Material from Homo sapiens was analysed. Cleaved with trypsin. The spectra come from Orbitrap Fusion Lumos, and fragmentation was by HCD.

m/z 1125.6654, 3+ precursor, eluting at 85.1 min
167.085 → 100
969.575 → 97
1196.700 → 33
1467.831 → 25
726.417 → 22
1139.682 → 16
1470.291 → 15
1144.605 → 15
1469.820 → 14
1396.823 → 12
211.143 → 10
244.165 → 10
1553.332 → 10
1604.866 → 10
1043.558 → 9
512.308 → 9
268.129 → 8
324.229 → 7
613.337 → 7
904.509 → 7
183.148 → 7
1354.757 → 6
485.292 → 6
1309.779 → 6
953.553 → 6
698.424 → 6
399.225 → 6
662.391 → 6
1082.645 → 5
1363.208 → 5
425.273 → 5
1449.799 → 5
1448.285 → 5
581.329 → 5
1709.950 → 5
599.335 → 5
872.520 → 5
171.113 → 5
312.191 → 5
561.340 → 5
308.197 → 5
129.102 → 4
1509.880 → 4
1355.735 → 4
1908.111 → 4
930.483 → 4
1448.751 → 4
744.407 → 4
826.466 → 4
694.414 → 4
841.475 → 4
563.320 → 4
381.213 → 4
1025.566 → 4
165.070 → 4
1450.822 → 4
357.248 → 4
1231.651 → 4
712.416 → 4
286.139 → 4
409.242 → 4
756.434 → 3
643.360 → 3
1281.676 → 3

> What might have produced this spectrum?
TWNKLTWLTPLIPSTLLSLGGLPPLTGFLPK [high, 90%]

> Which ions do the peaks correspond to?
y1-H2O = 129.102, int(LG) = 171.113, int(PL-CO) = 183.148, int(PL) = 211.143, y2 = 244.165, int(PST-H2O) = 268.129, int(PST) = 286.139, int(LPP) = 308.197, int(LTP) = 312.191, int(PLI) = 324.229, y3 = 357.248, int(IPST) = 399.225, int(PPLT) = 409.242, int(LTPL) = 425.273, y9^2 = 485.292, int(PSTLL) = 512.308, y5 = 561.340, int(PSTLLS) = 599.335, int(PPLTGF) = 613.337, b5 = 643.360, y6 = 662.391, b6 = 744.407, b14^2 = 826.466, y8 = 872.520, b7 = 930.483, y9 = 969.575, b8-H2O = 1025.566, b8 = 1043.558, y10 = 1082.645, y11 = 1139.682, b9 = 1144.605, y12 = 1196.700, y13 = 1309.779, b11 = 1354.757, y14 = 1396.823, b12-H2O = 1449.799, b12-NH3 = 1450.822, b12 = 1467.831, y15 = 1509.880, y19 = 1908.111

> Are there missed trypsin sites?
Missed sites: 1, after K4.

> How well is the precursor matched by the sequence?
m/z calculated: 1125.6545. Resulting error: +9.7 ppm.

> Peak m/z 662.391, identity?
m/z 662.391 is due to y6, that is, the last 6 residues (TGFLPK), charge 1+.

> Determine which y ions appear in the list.
y2, y3, y5, y6, y8, y9, y10, y11, y12, y13, y14, y15 and y19.